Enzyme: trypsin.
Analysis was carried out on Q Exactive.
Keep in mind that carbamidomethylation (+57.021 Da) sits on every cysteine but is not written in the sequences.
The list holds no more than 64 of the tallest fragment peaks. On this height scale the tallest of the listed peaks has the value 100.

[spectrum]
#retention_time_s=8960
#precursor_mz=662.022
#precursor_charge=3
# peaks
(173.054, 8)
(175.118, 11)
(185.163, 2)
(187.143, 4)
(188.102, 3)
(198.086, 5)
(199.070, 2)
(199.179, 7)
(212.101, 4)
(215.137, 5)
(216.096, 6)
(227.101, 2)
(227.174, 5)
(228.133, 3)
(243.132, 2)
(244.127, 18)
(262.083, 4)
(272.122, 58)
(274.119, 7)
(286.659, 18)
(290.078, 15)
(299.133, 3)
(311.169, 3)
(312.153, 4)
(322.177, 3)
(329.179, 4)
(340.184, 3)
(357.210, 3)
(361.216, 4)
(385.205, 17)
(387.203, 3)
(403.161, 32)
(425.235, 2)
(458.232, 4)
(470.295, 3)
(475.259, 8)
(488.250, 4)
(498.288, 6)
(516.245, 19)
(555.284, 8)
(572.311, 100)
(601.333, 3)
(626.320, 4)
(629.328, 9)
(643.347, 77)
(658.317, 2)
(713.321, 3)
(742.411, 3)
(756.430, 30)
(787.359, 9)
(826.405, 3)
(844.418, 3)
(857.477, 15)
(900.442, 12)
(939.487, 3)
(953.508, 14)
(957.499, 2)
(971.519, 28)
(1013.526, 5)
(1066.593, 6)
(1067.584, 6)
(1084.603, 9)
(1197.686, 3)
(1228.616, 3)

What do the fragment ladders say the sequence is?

The precursor ion (m/z 662.022, charge 3+) has a neutral mass of 1983.044 Da.

y ladder from the C-terminus, baseline water + proton = 19.018:
y1 175.118: +156.100 = R
y? 361.216: +186.098 = tentatively W, or S + V, order unknown
y? 475.259: +114.043 = N
y? 572.311: +97.052 = P
y? 643.347: +71.036 = A
y? 756.430: +113.083 = L/I
y? 857.477: +101.047 = T
y? 971.519: +114.042 = N
y? 1084.603: +113.084 = L/I
y? 1197.686: +113.083 = L/I
Spacing between the final y ion and MH+: 786.37 = unidentified residues

b series, N-terminal residue first, counted from a proton (1.007):
b2 173.054: +172.047 = tentatively D + G, order unknown
b3 272.122: +99.068 = V
b4 385.205: +113.083 = L/I
b5 498.288: +113.083 = L/I
b6 658.317: +160.029 = C(+57.02)
b7 787.359: +129.042 = E
b8 900.442: +113.083 = L/I
b9 1013.526: +113.084 = L/I
b11 1228.616: +215.090 = tentatively N + T, or Q + S, order unknown

Partial sequence: [gap 172.047]VLLCELLNTLAPN[gap 186.098]R. I and L are not distinguished.

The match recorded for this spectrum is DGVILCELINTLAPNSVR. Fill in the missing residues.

172.047 Da is DG, whose residues add up to 172.048.
186.098 Da is SV, whose residues add up to 186.100.
The peptide's calculated mass is 1983.046 Da.

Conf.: 0.99
What each peak is: 175.118 y1 | 361.216 y3 | 475.259 y4 | 572.311 y5 | 286.659 y5^2 | 643.347 y6 | 322.177 y6^2 | 756.430 y7 | 857.477 y8 | 971.519 y9 | 1084.603 y10 | 1197.686 y11 | 173.054 b2 | 272.122 b3 | 385.205 b4 | 498.288 b5 | 658.317 b6 | 787.359 b7 | 900.442 b8 | 1013.526 b9 | 1228.616 b11 | 458.232 y4-NH3 | 555.284 y5-NH3 | 626.320 y6-NH3 | 953.508 y9-H2O | 1066.593 y10-H2O | 1067.584 y10-NH3 | 244.127 a3 | 357.210 a4 | 470.295 a5 | 187.143 internal-TL-CO | 188.102 internal-NT-CO | 198.086 internal-NT-H2O | 199.179 internal-IL-CO | 212.101 internal-PN | 215.137 internal-TL | 216.096 internal-NT | 227.174 internal-IL | 228.133 internal-IN | 243.132 internal-EL | 262.083 internal-CE-CO | 274.119 internal-LC | 290.078 internal-CE | 299.133 internal-PNS | 311.169 internal-INT-H2O | 329.179 internal-INT | 387.203 internal-ILC | 403.161 internal-LCE | 516.245 internal-ILCE